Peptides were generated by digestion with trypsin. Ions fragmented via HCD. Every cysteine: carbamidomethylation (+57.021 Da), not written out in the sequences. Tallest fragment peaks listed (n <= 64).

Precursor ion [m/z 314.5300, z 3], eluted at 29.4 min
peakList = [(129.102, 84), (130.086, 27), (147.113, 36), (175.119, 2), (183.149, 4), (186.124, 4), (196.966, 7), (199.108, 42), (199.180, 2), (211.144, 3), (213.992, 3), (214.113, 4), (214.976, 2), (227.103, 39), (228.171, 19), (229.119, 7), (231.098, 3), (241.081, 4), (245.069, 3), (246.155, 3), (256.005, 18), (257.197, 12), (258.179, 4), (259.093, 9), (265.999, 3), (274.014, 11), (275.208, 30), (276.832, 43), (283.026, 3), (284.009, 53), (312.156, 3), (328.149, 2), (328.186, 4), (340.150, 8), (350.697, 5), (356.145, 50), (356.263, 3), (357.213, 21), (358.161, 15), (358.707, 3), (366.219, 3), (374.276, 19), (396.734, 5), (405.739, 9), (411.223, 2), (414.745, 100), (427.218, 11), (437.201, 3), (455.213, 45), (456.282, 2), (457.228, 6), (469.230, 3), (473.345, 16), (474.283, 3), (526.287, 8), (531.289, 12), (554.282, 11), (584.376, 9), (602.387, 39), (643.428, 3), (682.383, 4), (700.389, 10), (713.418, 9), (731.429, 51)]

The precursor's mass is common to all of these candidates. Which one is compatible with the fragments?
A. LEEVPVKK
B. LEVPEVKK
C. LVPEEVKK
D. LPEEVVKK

Choice D, LPEEVVKK. Match counts for b and y ions: 4 for A, 4 for B, 4 for C and 10 for D.

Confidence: 0.90
Peak labels: 129.10 [y1-H2O] | 130.09 [y1-NH3] | 147.11 [y1] | 183.15 [a2] | 211.14 [b2] | 257.20 [y2-H2O] | 258.18 [y2-NH3] | 275.21 [y2] | 276.83 [y7+++] | 328.19 [int. EVV] | 340.15 [int. EEV-H2O] | 356.15 [int. PEE] | 356.26 [y3-H2O] | 357.21 [y6-H2O++] | 358.16 [int. EEV] | 366.22 [y6++] | 374.28 [y3] | 405.74 [y7-H2O++] | 414.75 [y7++] | 455.21 [int. PEEV] | 456.28 [int. EVVK] | 457.23 [int. EEVV] | 469.23 [b4] | 473.35 [y4] | 554.28 [int. PEEVV] | 584.38 [y5-H2O] | 602.39 [y5] | 713.42 [y6-H2O] | 731.43 [y6]